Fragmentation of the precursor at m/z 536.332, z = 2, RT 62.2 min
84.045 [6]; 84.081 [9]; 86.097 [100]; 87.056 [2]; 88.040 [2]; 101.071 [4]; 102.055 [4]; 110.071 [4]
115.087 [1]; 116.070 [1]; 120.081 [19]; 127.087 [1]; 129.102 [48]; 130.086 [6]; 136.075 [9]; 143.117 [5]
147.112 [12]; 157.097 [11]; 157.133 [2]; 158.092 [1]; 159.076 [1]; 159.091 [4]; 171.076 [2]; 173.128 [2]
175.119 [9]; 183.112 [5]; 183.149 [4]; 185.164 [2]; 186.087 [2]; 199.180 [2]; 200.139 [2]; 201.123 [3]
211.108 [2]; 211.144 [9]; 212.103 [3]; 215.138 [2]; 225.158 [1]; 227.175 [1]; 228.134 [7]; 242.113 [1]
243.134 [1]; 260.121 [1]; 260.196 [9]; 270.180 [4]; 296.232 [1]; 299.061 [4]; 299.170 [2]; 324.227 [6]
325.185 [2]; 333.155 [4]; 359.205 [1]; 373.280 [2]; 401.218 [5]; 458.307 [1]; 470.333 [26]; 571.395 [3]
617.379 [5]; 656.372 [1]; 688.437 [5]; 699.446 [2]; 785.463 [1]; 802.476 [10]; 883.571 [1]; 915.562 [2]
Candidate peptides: {"GVLNAFPLIK": 0.99}
Modifications: none
Formula: C52H86N12O12
Bonds covered: 7 of 9
Protein's organism: Phaeodactylum tricornutum
Measured neutral mass: 1070.649 Da
Marked peaks: 86.097: L/I immonium, 129.102: a2, 470.333: y4, 120.081: F immonium, 147.112: y1, 157.097: b2, 802.476: y7, 211.144: internal PL, 84.081: K-NH3 immonium, 260.196: y2, 228.134: internal LN, 130.086: y1-NH3, 324.227: internal PLI, 688.437: y6, 333.155: internal NAF, 270.180: b3, 183.149: internal PL-CO, 200.139: internal LN-CO, 299.170: internal LNA, 915.562: y8, 87.056: N immonium, 373.280: y3, 186.087: internal NA, 199.180: internal LI-CO, 227.175: internal LI, 158.092: internal NA-CO

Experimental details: This one is from Phaeodactylum tricornutum. Experimental condition: material: cells. Digestion protease: trypsin. Tandem mass spectra were obtained on Q Exactive Plus.